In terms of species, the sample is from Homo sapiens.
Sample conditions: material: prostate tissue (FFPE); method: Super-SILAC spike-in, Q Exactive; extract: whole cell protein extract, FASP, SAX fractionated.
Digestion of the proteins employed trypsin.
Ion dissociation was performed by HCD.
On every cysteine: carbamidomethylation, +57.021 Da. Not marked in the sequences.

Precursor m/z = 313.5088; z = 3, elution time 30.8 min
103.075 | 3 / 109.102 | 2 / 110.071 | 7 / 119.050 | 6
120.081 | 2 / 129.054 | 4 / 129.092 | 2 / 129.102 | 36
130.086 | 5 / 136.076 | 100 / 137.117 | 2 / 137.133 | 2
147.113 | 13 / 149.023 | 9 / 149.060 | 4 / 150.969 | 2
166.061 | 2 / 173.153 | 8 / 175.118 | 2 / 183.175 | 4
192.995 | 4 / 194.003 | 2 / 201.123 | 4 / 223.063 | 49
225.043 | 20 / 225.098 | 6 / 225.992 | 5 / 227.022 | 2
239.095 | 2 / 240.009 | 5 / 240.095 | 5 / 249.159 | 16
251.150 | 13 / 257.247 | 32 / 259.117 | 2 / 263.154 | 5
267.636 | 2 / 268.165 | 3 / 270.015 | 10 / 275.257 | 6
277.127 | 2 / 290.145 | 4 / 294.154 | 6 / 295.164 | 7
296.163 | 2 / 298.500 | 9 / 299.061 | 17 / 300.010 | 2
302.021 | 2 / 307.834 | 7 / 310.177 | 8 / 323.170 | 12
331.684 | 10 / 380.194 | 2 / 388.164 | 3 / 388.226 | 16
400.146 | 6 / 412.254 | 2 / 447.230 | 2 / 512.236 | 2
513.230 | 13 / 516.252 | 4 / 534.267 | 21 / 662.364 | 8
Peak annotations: 147.113 y(1), 310.177 y(2), 447.230 y(3), 534.267 y(4), 267.636 y(4)²⁺, 662.364 y(5), 331.684 y(5)²⁺, 388.226 y(6)²⁺, 129.102 y(1)-H2O, 130.086 y(1)-NH3, 516.252 y(4)-H2O, 323.170 y(5)-NH3²⁺, 249.159 a(2), 307.834 precursor-NH3³⁺, 388.164 internal-SHY, 110.071 immonium H, 136.076 immonium Y
Proposed sequence: YIKSHYK 99%
Theoretical neutral mass: 937.5022 Da
Organism: Homo sapiens